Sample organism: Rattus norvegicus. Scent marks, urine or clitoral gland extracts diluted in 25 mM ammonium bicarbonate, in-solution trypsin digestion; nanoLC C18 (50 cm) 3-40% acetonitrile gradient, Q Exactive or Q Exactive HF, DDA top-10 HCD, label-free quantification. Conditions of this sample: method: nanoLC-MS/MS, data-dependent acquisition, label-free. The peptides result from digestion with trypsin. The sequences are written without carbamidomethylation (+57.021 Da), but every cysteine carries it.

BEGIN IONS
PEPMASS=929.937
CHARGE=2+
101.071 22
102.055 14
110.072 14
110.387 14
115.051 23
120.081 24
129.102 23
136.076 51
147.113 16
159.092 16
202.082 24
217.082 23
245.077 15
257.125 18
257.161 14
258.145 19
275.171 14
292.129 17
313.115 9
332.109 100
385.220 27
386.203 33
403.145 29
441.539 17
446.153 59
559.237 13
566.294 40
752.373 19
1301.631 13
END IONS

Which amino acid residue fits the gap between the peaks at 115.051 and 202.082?
Peak-to-peak difference 87.031; matches serine (S), residue mass 87.032.

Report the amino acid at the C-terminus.
Residue: lysine (K).

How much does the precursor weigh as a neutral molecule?
The m/z less the proton mass (1.00728), all multiplied by 2, is 1857.859 Da.

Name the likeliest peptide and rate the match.
(carb)-ASEDIYSNLAWYQQK, probability 0.85; or none of these, probability 0.15

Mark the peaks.
ion	m/z
imm(Q)	101.071
imm(E)	102.055
b1	115.051
y1-H2O	129.102
imm(Y)	136.076
y1	147.113
imm(W)	159.092
b2	202.082
int. SE	217.082
int. ED	245.077
int. QQ	257.125
y2-H2O	257.161
y2-NH3	258.145
y2	275.171
int. YQ	292.129
b3-H2O	313.115
int. SED	332.109
y3-H2O	385.220
y3-NH3	386.203
b4	446.153
b5	559.237
y4	566.294
y5	752.373

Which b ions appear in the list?
b1, b2, b4 and b5.